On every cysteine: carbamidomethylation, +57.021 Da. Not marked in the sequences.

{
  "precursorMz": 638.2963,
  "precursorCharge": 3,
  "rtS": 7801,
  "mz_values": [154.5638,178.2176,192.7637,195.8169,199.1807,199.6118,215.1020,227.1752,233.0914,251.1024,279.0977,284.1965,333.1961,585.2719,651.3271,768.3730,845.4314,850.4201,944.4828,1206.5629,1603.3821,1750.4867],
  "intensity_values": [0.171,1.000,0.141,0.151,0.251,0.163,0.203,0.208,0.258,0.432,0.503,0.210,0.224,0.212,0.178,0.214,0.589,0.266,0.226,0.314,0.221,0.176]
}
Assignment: YDVDTLDM[+15.9949]VFLDHWK
Estimated confidence: 0.99
Mods: oxidation on M8
Calculated mass: 1911.8713 Da
Error: -2.2 ppm
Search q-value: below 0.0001
Stretches of unproven order: Y1-D2, D4-L6, D7-M8, F10-L11, D12-H13, W14-K15
Annotation:
| m/z | ion |
|---|---|
| 215.1020 | DV internal |
| 251.1024 | a2 |
| 279.0977 | b2 |
| 333.1961 | y2 |
| 585.2719 | y4 |
| 651.3271 | y10-H2O^2 |
| 768.3730 | y12^2 |
| 845.4314 | y6 |
| 944.4828 | y7 |
| 1206.5629 | y9 |

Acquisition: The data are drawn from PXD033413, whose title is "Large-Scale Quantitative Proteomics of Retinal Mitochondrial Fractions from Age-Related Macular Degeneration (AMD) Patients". The biological source of the sample is Homo sapiens. Sample details: material: retinal pigment epithelium, organelle-enriched fraction; clinical group: no AMD (Minnesota Grading System stage 1). The protease here was trypsin. MS instrument: Orbitrap Fusion Lumos.